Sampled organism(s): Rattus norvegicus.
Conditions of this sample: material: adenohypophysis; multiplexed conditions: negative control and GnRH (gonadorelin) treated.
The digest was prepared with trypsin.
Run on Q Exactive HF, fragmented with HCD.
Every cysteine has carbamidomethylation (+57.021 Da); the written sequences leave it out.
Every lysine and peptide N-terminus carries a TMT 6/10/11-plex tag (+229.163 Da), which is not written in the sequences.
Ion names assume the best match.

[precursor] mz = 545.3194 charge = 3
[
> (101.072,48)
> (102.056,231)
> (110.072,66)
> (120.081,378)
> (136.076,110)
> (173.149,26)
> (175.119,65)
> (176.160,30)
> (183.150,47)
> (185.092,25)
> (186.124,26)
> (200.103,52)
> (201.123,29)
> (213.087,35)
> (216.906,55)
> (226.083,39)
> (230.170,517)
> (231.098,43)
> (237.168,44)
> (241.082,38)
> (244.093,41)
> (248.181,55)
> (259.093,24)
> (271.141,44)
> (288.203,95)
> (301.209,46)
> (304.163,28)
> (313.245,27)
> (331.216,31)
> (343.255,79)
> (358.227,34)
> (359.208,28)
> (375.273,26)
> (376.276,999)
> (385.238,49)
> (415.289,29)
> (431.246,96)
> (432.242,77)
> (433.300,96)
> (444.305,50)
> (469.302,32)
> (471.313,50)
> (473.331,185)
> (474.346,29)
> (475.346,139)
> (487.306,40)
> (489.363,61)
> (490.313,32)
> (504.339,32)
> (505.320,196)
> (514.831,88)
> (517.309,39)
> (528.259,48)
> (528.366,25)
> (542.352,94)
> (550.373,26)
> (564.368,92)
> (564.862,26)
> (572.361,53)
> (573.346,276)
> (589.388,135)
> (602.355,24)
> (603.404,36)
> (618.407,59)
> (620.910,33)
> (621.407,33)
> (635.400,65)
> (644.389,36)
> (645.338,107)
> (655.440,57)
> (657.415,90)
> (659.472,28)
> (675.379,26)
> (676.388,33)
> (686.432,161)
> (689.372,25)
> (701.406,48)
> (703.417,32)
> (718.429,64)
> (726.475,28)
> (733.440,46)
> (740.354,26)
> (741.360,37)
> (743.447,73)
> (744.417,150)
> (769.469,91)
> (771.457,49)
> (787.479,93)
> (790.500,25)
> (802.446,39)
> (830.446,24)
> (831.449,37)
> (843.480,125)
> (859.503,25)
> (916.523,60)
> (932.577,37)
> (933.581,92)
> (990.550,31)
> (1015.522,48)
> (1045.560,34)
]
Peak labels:
376.276,y1 +K
475.346,y2 +V
589.388,y3 +N
718.429,y4 +E
343.255,b1 +I
444.305,b2 +T
573.346,b3 +E
686.432,b4 +L
787.479,b5 +T
916.523,b6 +E
1045.560,b7 +E
572.361,y3-NH3
701.406,y4-NH3
830.446,y5-NH3
769.469,b5-H2O
102.056,E immonium
230.170,whole tag
First choice: ITELTEENVK (confidence 99%)
Chemical formula: C66[13C]8H126N14[15N]2O24
Calculated monoisotopic mass: 1632.9340 Da
Precursor error: +1.5 ppm
Explained intensity: 40%
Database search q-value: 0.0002
Protein match: DNA-directed RNA polymerase II subunit RPB3 (Polr2c, A0A8I6G683)
Protein positions: 11-20
Neutral mass: 1632.936 Da
Order not shown by the fragments: none